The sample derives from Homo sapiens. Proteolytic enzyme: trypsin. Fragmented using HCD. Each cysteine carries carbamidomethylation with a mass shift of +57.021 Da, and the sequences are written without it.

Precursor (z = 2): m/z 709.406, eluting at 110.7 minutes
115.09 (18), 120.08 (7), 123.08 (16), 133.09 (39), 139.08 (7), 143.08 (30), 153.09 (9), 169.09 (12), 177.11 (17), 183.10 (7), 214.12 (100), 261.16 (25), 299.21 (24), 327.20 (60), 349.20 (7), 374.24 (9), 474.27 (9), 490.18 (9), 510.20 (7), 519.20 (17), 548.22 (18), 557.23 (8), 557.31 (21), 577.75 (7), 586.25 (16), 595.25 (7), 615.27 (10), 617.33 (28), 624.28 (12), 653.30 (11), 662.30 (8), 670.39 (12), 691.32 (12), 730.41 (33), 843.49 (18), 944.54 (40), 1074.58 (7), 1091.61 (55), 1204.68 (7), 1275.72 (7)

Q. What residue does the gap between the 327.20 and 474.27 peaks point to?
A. Between the peaks lies a gap of 147.07, matching phenylalanine (F), for which the residue mass is 147.07.

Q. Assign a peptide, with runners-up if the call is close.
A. [Carbamyl]-VAIFTLINEINK (prob. 0.99)

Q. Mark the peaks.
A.
  115.09 a1
  120.08 imm F
  143.08 b1
  214.12 b2
  261.16 y2
  299.21 a3
  327.20 b3
  374.24 y3
  474.27 b4
  557.31 b5-H2O
  617.33 y5
  670.39 b6-H2O
  730.41 y6
  843.49 y7
  944.54 y8
  1074.58 y9-NH3
  1091.61 y9
  1204.68 y10

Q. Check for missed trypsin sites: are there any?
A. No, none.

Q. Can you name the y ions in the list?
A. y2, y3, y5, y6, y7, y8, y9 and y10.